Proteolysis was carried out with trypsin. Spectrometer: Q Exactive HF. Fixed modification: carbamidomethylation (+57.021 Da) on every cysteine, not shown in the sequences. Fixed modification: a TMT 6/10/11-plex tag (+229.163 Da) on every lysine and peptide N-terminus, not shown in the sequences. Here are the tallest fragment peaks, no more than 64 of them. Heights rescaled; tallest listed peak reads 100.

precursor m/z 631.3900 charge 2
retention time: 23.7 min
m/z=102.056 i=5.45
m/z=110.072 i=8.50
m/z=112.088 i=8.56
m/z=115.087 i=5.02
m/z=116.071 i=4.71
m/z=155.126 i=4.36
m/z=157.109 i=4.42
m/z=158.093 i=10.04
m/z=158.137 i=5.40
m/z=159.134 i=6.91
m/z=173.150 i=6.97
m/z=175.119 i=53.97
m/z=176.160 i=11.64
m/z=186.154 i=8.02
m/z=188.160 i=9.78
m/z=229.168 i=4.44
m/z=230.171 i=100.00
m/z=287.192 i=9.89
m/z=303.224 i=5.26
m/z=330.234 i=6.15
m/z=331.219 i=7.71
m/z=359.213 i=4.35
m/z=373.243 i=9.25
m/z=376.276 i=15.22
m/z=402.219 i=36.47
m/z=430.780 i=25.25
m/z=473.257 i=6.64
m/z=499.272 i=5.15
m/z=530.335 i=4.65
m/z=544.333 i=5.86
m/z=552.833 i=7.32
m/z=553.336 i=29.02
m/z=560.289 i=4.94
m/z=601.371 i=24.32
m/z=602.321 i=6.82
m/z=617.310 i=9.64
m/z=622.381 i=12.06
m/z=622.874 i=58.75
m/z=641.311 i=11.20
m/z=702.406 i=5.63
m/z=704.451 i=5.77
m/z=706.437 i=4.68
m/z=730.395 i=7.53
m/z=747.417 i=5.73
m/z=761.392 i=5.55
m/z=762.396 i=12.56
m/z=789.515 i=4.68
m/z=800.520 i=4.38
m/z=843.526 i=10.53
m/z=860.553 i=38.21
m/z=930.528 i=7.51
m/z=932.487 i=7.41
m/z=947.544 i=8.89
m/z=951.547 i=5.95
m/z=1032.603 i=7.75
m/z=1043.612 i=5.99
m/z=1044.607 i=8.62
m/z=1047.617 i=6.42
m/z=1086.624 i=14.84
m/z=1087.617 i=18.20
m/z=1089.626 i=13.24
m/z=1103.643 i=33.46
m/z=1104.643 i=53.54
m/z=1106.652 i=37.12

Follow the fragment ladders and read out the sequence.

The precursor ion (m/z 631.3900, charge 2+) has a neutral mass of 1260.765 Da.

y series, C-terminal end first, starting from the mass of water plus a proton (19.018):
y1 175.119: +156.101 = R
y? 789.515: +614.396 = a stretch that the mass alone does not identify
y? 860.553: +71.038 = A
The whole peptide (MH+) lies 401.22 above the last y ion, matching perhaps D + G, after taking off the terminal +229.16 (order unknown)

b ladder (N-terminus first), start = proton (1.007):
b1 287.192: +286.185 = G with the terminal +229.16
b2 402.219: +115.027 = D
b3 473.257: +71.038 = A
b4 560.289: +87.032 = S
b5 617.310: +57.021 = G
b6 730.395: +113.085 = L/I
Gap from the last b ion to MH+ - H2O: 513.37 = perhaps K(+229.16) + R (order unknown)

From b 730.395, y 175.119 and the neutral mass: 357.27 = K(+229.16)

Answer: the peptide is GDASGLKR, with calculated mass 1260.756 Da. These steps cannot tell L from I.

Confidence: secure
Peak assignments: 175.119 = y1, 789.515 = y5, 860.553 = y6, 430.780 = y6^2+, 287.192 = b1, 402.219 = b2, 473.257 = b3, 560.289 = b4, 617.310 = b5, 730.395 = b6, 544.333 = b7^2+, 157.109 = y1-18, 158.093 = y1-17, 843.526 = y6-17, 622.381 = precursor-18^2+, 622.874 = precursor-17^2+, 112.088 = Imm-R-17, 230.171 = cleaved tag